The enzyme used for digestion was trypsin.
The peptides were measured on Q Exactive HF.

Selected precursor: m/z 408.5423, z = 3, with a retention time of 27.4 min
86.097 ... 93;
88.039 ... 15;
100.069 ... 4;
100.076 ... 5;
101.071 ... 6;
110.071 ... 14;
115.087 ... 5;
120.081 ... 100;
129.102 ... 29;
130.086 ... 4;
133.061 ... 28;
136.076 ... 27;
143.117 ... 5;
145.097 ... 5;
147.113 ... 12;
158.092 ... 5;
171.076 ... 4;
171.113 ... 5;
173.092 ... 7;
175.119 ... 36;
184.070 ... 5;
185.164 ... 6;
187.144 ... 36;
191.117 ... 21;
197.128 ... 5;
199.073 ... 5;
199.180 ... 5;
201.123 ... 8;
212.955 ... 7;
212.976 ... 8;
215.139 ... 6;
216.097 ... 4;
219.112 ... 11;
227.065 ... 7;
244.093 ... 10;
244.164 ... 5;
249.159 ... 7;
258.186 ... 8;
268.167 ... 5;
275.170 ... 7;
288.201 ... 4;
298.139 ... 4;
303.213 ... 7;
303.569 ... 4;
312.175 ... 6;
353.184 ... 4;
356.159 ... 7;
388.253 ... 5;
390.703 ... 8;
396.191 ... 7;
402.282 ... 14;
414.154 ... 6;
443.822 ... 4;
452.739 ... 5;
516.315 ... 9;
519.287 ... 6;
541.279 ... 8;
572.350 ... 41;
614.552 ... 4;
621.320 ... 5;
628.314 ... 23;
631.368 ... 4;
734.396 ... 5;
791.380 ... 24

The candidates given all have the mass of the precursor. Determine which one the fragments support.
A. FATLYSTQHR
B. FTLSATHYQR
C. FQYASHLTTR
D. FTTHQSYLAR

The answer is A.

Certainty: 99%
Fragment annotation: 120.08 = immonium F, 86.10 = immonium L/I, 187.14 = internal TL-CO, 175.12 = y1, 136.08 = immonium Y, 791.38 = y6, 628.31 = y5, 191.12 = a2, 110.07 = immonium H, 219.11 = b2, 541.28 = y4, 396.19 = y6^2+, 173.09 = internal AT, 215.14 = internal TL, 312.18 = y2, 101.07 = immonium Q, 158.09 = y1-NH3, 145.10 = internal AT-CO, 197.13 = internal TL-H2O, 452.74 = y7^2+